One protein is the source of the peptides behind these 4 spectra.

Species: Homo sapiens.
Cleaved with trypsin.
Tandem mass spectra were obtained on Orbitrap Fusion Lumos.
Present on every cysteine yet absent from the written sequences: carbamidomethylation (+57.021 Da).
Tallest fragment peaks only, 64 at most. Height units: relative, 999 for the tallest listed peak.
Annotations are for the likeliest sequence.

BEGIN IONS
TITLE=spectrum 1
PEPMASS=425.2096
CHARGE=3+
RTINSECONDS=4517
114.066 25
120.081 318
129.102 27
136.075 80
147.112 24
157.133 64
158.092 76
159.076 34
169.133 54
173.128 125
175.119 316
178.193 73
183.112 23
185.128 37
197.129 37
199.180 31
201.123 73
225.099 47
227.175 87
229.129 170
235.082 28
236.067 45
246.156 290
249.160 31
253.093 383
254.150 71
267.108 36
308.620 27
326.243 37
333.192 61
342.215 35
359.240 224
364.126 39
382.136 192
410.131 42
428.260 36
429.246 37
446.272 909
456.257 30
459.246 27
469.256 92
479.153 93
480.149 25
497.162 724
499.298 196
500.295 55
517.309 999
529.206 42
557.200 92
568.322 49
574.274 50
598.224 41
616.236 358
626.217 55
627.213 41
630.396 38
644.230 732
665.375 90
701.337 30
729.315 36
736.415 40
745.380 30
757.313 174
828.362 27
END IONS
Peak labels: 175.119 is y1 +R | 246.156 is y2 +A | 359.240 is y3 +L | 446.272 is y4 +S | 517.309 is y5 +A | 630.396 is y6 +L | 253.093 is b2 +DH | 382.136 is b3 +E | 497.162 is b4 +D | 644.230 is b5 +F | 757.313 is b6 +L | 158.092 is y1-NH3 | 229.129 is y2-NH3 | 342.215 is y3-NH3 | 428.260 is y4-H2O | 429.246 is y4-NH3 | 499.298 is y5-H2O | 235.082 is b2-H2O | 364.126 is b3-H2O | 479.153 is b4-H2O | 626.217 is b5-H2O | 225.099 is a2 | 616.236 is a5 | 729.315 is a6 | 157.133 is int(LA-CO) | 159.076 is int(AS) | 173.128 is int(SL-CO) | 183.112 is int(SL-H2O) | 185.128 is int(LA) | 201.123 is int(SL) | 267.108 is int(HE) | 529.206 is int(HEDF) | 120.081 is imm(F)
Top candidate: DHEDFLASLAR
ID confidence: firm
Runners-up: none

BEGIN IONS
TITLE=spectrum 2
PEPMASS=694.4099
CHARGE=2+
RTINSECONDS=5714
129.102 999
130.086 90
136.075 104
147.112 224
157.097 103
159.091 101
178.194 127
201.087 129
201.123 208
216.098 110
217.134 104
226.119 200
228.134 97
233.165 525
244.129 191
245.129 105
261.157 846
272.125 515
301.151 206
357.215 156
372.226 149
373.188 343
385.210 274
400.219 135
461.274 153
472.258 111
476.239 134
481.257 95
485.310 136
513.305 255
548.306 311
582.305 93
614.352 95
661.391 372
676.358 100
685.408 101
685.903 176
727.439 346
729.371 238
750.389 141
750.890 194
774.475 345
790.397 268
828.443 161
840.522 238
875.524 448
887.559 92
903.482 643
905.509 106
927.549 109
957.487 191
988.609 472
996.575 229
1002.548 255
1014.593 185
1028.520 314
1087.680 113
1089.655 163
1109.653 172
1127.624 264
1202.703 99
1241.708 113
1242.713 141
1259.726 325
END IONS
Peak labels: 147.112 is y1 +K | 261.157 is y2 +N | 461.274 is y4 +SI | 548.306 is y5 +S | 661.391 is y6 +L | 774.475 is y7 +L | 875.524 is y8 +T | 988.609 is y9 +L | 1087.680 is y10 +V | 1202.703 is y11 +D | 1259.726 is y12 +G | 301.151 is b3 +KGD | 400.219 is b4 +V | 513.305 is b5 +L | 614.352 is b6 +T | 727.439 is b7 +L | 840.522 is b8 +L | 927.549 is b9 +S | 1014.593 is b10 +S | 1241.708 is b12 +IN | 129.102 is y1-H2O | 130.086 is y1-NH3 | 244.129 is y2-NH3 | 357.215 is y3-NH3 | 996.575 is b10-H2O | 1109.653 is b11-H2O | 372.226 is a4 | 485.310 is a5 | 685.408 is precursor-H2O²⁺ | 685.903 is precursor-NH3²⁺ | 201.123 is int(LS) | 228.134 is int(IN) | 1242.713 is b12 iso1
Top candidate: KGDVLTLLSSINK
ID confidence: firm
Runners-up: none
Looks chimeric with: GVDLVLNSLAEEK, 2+, precursor 693.88. Ions: 157.097 is b2 | 272.125 is b3 | 385.210 is b4 | 476.239 is y4 | 676.358 is y6 | 790.397 is y7 | 903.482 is y8 | 1002.548 is y9

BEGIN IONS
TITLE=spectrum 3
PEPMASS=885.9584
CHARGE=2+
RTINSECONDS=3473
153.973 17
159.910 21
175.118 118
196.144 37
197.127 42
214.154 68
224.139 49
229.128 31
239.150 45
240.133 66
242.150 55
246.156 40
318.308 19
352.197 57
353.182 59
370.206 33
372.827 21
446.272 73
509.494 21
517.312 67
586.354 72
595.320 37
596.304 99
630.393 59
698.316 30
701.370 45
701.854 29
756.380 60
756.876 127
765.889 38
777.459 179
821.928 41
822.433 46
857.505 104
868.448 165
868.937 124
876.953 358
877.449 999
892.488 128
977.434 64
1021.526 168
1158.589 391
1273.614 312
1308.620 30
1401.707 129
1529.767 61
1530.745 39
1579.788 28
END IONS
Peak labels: 175.118 is y1 +R | 246.156 is y2 +A | 446.272 is y4 +SL | 517.312 is y5 +A | 630.393 is y6 +L | 777.459 is y7 +F | 892.488 is y8 +D | 1021.526 is y9 +E | 1158.589 is y10 +H | 1273.614 is y11 +D | 1401.707 is y12 +K | 1529.767 is y13 +Q | 821.928 is y14²⁺ +L | 242.150 is b2 +QL | 370.206 is b3 +Q | 229.128 is y2-NH3 | 756.380 is y13-H2O²⁺ | 756.876 is y13-NH3²⁺ | 224.139 is b2-H2O | 352.197 is b3-H2O | 353.182 is b3-NH3 | 595.320 is b5-H2O | 596.304 is b5-NH3 | 977.434 is b8-NH3 | 1308.620 is b11-NH3 | 1579.788 is b14-NH3 | 214.154 is a2 | 876.953 is precursor-H2O²⁺ | 877.449 is precursor-NH3²⁺ | 822.433 is y14²⁺ iso1
Top candidate: QLQKDHEDFLASLAR
ID confidence: firm
Runners-up: none

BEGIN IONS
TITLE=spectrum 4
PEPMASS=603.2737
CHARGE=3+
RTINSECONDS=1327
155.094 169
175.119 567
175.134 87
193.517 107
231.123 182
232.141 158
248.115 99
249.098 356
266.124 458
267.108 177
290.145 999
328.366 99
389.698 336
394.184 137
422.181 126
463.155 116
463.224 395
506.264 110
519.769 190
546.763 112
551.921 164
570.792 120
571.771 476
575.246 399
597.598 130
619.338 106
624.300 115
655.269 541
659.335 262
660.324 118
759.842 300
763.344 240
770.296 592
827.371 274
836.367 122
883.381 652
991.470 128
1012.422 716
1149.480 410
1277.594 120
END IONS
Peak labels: 175.119 is y1 +R | 290.145 is y2 +D | 655.269 is y5 +SYD | 770.296 is y6 +D | 883.381 is y7 +I | 1012.422 is y8 +E | 1149.480 is y9 +H | 575.246 is y9²⁺ | 1277.594 is y10 +K | 266.124 is b2 +HQ | 394.184 is b3 +Q | 659.335 is b5 +HK | 463.224 is b7²⁺ +HE | 519.769 is b8²⁺ +I | 759.842 is b12²⁺ | 763.344 is y12-NH3²⁺ | 827.371 is y13-NH3²⁺ | 248.115 is b2-H2O | 249.098 is b2-NH3 | 389.698 is b6-H2O²⁺ | 597.598 is precursor-NH3³⁺ | 267.108 is int(HE)
Top candidate: HQQHKHEIDSYDDR
ID confidence: firm
Runners-up: none

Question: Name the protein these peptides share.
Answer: Spectrin alpha chain, erythrocytic 1 (SPTA1, P02549).